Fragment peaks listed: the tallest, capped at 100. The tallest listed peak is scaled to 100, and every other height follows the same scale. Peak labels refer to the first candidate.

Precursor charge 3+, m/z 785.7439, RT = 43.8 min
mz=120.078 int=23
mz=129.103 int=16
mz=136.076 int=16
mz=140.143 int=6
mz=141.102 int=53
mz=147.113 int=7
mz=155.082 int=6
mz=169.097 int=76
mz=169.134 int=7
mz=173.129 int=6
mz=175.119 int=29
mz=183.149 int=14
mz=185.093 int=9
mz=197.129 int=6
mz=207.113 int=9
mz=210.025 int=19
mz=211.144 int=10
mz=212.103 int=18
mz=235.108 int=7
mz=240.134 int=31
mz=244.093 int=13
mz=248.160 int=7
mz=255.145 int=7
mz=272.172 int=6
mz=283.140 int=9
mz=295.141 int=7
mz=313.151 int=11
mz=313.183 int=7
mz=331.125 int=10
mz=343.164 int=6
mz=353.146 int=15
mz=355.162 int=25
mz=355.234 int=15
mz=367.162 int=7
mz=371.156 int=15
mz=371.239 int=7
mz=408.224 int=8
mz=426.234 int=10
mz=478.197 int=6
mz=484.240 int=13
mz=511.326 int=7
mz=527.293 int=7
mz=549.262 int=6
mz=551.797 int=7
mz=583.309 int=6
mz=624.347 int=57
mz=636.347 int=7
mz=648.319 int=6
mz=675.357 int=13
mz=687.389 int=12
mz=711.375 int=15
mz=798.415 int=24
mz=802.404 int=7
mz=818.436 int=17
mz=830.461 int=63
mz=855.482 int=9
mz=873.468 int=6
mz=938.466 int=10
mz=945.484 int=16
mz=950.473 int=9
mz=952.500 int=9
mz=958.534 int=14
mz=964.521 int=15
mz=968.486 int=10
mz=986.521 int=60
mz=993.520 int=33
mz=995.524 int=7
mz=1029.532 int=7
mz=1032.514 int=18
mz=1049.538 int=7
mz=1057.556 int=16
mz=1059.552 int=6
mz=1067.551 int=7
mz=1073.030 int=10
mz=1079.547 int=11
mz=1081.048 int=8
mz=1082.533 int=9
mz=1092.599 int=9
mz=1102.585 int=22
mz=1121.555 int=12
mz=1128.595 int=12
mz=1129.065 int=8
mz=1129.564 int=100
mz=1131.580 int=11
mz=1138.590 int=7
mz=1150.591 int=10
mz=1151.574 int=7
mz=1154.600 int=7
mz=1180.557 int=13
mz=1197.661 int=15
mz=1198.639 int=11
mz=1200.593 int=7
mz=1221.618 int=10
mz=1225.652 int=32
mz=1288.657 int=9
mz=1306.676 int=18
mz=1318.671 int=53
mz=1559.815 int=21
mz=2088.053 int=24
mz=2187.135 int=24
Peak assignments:
136.08 → Imm-Y
175.12 → y1
183.15 → a2
211.14 → b2
240.13 → int LS[-18.0106]G
295.14 → int PNT-18
313.15 → int PNT
331.13 → int DNT
355.16 → int PAAD
408.22 → b4-18
426.23 → b4
624.35 → y5
950.47 → b11
1032.51 → b12-17
1049.54 → b12
1067.55 → y9
1073.03 → y22^2
1082.53 → b23-17^2
1121.56 → y23^2
1128.60 → b13-18
1129.56 → b13-17
1138.59 → y10
1200.59 → b14-17
1288.66 → b15
1306.68 → y12
Best hit: LPNTLS[-18.0106]GGGGNVPAADNTLGTKYR, probability 35%
Precursor neutral mass: 2354.210 Da

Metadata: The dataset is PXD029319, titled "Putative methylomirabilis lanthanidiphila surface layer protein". The origin of the sample is Candidatus Methylomirabilis lanthanidiphila. Sample conditions: material: enriched S-layer patches from bioreactor enrichment culture; medium: nitrite mineral medium with methane; extract: S-layer enrichment (SDS boiling, ultracentrifugation). The protein sample was treated with trypsin for digestion. Instrument for these spectra: Q Exactive.